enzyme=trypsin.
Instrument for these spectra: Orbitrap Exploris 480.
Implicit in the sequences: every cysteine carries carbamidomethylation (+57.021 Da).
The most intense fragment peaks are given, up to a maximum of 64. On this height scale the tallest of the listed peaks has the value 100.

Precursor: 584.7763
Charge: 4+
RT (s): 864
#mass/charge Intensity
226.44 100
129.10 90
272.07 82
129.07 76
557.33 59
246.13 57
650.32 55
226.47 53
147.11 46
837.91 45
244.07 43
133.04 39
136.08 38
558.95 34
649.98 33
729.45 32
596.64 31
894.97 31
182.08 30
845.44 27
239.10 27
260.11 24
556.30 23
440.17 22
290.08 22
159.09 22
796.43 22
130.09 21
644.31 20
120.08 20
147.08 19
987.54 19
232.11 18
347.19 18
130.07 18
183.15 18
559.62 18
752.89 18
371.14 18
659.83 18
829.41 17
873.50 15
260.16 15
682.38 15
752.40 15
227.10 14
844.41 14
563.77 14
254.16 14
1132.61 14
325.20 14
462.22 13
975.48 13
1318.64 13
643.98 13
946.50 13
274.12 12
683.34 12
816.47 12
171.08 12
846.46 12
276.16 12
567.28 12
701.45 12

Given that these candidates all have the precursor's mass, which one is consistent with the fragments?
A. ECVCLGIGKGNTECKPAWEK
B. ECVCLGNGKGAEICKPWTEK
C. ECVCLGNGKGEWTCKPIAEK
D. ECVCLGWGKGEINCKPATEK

Chosen: C (ECVCLGNGKGEWTCKPIAEK). Matches among the b and y ions: 7 for A, 10 for B, 14 for C and 7 for D.

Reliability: 0.99
Peak assignments: 147.11 (y1), 276.16 (y2), 347.19 (y3), 557.33 (y5), 845.44 (y7), 946.50 (y8), 1318.64 (y11), 659.83 (y11²⁺), 752.40 (y13²⁺), 837.91 (y15²⁺), 558.95 (y15³⁺), 596.64 (y16³⁺), 649.98 (y17³⁺), 290.08 (b2), 129.10 (y1-H2O), 130.09 (y1-NH3), 130.07 (y2-NH3²⁺), 829.41 (y15-NH3²⁺), 272.07 (b2-H2O), 371.14 (b3-H2O), 133.04 (C(cam) immonium), 159.09 (W immonium)